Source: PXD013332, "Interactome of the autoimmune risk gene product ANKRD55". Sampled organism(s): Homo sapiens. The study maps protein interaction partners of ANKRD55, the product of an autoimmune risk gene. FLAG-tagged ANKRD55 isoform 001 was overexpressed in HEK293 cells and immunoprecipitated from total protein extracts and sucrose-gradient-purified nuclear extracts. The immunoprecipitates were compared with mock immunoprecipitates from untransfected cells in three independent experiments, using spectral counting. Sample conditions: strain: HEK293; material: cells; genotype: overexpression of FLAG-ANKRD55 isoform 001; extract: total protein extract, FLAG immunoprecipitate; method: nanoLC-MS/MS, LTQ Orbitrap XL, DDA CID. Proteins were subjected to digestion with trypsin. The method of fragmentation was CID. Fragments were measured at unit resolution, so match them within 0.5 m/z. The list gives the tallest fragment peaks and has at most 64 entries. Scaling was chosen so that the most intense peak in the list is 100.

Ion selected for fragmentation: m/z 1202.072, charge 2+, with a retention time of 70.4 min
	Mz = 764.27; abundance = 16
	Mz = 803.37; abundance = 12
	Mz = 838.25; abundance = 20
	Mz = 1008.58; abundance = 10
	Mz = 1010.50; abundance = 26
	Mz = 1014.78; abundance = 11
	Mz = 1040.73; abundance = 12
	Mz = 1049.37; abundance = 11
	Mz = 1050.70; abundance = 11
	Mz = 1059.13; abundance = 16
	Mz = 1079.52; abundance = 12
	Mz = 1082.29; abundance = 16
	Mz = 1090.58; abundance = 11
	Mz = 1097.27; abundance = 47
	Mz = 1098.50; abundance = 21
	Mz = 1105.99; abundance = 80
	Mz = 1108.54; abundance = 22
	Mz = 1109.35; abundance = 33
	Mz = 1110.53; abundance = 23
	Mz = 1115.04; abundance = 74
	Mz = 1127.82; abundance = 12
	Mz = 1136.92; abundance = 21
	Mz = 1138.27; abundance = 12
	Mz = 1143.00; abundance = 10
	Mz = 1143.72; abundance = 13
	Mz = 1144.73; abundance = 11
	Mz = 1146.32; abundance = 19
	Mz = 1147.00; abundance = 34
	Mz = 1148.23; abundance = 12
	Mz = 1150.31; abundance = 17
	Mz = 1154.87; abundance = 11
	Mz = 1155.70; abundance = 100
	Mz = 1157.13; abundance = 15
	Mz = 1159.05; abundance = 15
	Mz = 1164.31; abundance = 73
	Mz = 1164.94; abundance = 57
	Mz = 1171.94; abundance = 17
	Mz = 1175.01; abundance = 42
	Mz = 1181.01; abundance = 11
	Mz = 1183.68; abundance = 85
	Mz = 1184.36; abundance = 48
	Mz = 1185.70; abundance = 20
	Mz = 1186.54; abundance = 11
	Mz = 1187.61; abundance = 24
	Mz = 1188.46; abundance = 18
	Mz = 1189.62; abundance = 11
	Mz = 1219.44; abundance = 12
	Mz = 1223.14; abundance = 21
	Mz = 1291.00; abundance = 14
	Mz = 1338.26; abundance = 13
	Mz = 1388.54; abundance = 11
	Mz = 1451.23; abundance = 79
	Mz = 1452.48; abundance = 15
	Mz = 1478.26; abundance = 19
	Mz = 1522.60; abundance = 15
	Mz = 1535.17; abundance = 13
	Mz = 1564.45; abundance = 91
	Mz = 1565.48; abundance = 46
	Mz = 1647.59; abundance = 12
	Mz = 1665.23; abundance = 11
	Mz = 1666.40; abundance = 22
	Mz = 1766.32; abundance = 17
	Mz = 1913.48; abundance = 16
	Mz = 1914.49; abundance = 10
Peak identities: 1109.35 [b9], 1110.53 [b9 isotope], 1115.04 [b19 2+], 1164.31 [b20 2+], 1223.14 [b10], 1338.26 [b11], 1451.23 [b12], 1522.60 [y14], 1564.45 [b13], 1565.48 [b13 isotope], 1647.59 [b14-H2O], 1913.48 [b16], 1914.49 [b16 isotope]
Ranking:
#1 YREEDTSEVNDIITTFDSIVG (secure, 99%)
Modified residues: none
Elemental formula: C103H159N25O41
Calculated mass: 2402.1125 Da
Protein match: Ankyrin repeat domain-containing protein 55 (ANKRD55, Q3KP44)
Protein positions: 370-390
Precursor neutral mass: 2402.129 Da
Peptide ends: one end was not made by the enzyme
Order not fixed by the main ion series: Y1-S7, E8-V9, T14-F16, D17-I19